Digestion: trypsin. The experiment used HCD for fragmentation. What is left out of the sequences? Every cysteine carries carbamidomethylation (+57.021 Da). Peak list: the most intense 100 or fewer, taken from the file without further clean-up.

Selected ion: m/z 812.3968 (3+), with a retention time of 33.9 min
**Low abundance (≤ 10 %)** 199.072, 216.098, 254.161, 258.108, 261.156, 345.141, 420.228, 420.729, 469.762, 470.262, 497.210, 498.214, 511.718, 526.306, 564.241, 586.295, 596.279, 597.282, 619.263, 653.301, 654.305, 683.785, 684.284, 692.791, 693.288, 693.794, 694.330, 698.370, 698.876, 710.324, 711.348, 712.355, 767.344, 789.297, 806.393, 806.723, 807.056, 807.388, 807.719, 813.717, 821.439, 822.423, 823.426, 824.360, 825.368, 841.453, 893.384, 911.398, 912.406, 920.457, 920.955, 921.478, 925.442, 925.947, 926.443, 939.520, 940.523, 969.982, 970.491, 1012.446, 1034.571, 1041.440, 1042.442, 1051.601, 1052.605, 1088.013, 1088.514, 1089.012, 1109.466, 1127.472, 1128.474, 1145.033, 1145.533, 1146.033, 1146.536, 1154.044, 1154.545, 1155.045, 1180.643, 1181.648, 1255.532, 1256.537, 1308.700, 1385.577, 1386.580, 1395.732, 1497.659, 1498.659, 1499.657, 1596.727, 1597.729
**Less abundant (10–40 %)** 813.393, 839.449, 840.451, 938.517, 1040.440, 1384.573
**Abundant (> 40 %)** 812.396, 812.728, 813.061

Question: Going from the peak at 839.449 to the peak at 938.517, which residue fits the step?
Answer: Taking the difference yields 99.068, in agreement with valine (V), residue mass 99.068.

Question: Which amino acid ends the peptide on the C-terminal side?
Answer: K (lysine).

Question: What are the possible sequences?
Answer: (pyro)-QRNDVGGGGSESQELVPRPGGNNK (99%)

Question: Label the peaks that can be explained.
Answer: 216.098 is int(SQ), 254.161 is int(PR), 258.108 is int(QE), 261.156 is y2, 345.141 is int(ESQ), 420.228 is y8 2+, 420.729 is y8 2+ iso1, 469.762 is y9 2+, 470.262 is int(QELV), 497.210 is b4, 498.214 is b4 iso1, 511.718 is b11-H2O 2+, 526.306 is y10 2+, 564.241 is b12 2+, 586.295 is y6, 596.279 is b5, 597.282 is b5 iso1, 619.263 is b13-H2O 2+, 653.301 is b6, 654.305 is b6 iso1, 683.785 is b14-H2O 2+, 684.284 is b14-NH3 2+, 692.791 is b14 2+, 693.288 is b14 2+ iso1, 693.794 is b14 2+ iso2, 698.370 is y13 2+, 698.876 is y13 2+ iso1, 710.324 is b7, 767.344 is b8, 806.723 is parent-NH3 3+, 807.056 is parent-NH3 3+ iso1, 807.388 is parent-NH3 3+ iso2, 807.719 is parent-NH3 3+ iso3, 812.396 is parent 3+, 812.728 is parent 3+ iso1, 813.061 is parent 3+ iso2, 813.393 is parent 3+ iso3, 822.423 is y8-NH3, 823.426 is y8-NH3 iso1, 824.360 is b9, 825.368 is b9 iso1, 839.449 is y8, 840.451 is y8 iso1, 841.453 is y8 iso2, 893.384 is b10-H2O, 911.398 is b10, 912.406 is b10 iso1, 920.457 is y19 2+, 920.955 is y19 2+ iso1, 925.442 is b18 2+, 925.947 is b18 2+ iso1, 926.443 is b18 2+ iso2, 938.517 is y9, 939.520 is y9 iso1, 940.523 is y9 iso2, 969.982 is y20 2+, 970.491 is y20 2+ iso1, 1012.446 is a11, 1034.571 is y10-NH3, 1040.440 is b11, 1041.440 is b11 iso1, 1042.442 is b11 iso2, 1051.601 is y10, 1052.605 is y10 iso1, 1088.013 is b22 2+, 1088.514 is b22 2+ iso1, 1089.012 is b22 2+ iso2, 1109.466 is b12-H2O, 1127.472 is b12, 1128.474 is b12 iso1, 1145.033 is b23 2+, 1145.533 is b23 2+ iso1, 1146.033 is b23 2+ iso2, 1146.536 is b23 2+ iso3, 1180.643 is y11, 1181.648 is y11 iso1, 1255.532 is b13, 1256.537 is b13 iso1, 1308.700 is y12, 1384.573 is b14, 1385.577 is b14 iso1, 1386.580 is b14 iso2, 1395.732 is y13, 1497.659 is b15, 1498.659 is b15 iso1, 1499.657 is b15 iso2, 1596.727 is b16, 1597.729 is b16 iso1

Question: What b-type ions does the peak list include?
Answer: b4, b5, b6, b7, b8, b9, b10, b11, b12, b13, b14, b15, b16, b18, b22 and b23.

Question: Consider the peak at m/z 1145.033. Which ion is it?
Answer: The ion at m/z 1145.033 is b23 2+, corresponding to the first 23 residues (QRNDVGGGGSESQELVPRPGGNN), charge 2+.

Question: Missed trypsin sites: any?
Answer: 1; cleavage was missed after R2.

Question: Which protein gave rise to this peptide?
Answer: Smad nuclear-interacting protein 1 (SNIP1, Q8TAD8), residues 191 to 214.